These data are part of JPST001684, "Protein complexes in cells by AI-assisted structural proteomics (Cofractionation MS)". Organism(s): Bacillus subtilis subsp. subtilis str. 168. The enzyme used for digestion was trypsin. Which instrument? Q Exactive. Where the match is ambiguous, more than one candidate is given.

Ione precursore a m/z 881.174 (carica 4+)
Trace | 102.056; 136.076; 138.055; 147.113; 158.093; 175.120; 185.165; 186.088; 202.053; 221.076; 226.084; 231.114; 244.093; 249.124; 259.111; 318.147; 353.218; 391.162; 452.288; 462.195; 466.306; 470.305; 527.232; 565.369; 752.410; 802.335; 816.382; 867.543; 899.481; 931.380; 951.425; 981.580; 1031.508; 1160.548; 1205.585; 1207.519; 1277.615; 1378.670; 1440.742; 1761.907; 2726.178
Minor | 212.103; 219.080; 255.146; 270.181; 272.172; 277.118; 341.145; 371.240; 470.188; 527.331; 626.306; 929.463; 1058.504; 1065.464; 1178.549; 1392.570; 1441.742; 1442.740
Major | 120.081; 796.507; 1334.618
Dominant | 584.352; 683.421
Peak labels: 175.120: y1, 272.172: y2, 371.240: y3, 470.305: y4, 527.331: y5, 584.352: y6, 683.421: y7, 796.507: y8, 867.543: y9, 981.580: y10, 186.088: b2, 527.232: b5, 626.306: b6, 816.382: b7, 929.463: b8, 1058.504: b9, 1205.585: b10, 1334.618: b11, 2726.178: b24, 255.146: y2-17, 158.093: a2, 212.103: PN internal, 226.084: NE-18 internal, 244.093: NE internal, 249.124: EF-28 internal, 270.181: IVG internal, 277.118: EF internal, 341.145: EPN internal, 353.218: GVVP internal, 391.162: FEN internal, 470.188: EPNE internal, 102.056: immonium E, 120.081: immonium F
First choice: GQFGHVW[+3.9949]IEFEPNEEGAGFEFENAIVGGVVPR
Assignment confidence: probable
Modifications: oxidation to kynurenine on W7
Molecular formula: C161H229N41O49
Explained intensity: 72%
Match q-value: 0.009
Protein match: Elongation factor G (fusA, P80868)
Organism: Bacillus subtilis
Neutral mass: 3520.667 Da
Order not fixed by the main ion series: G1-Q2, F3-H5, P12-E22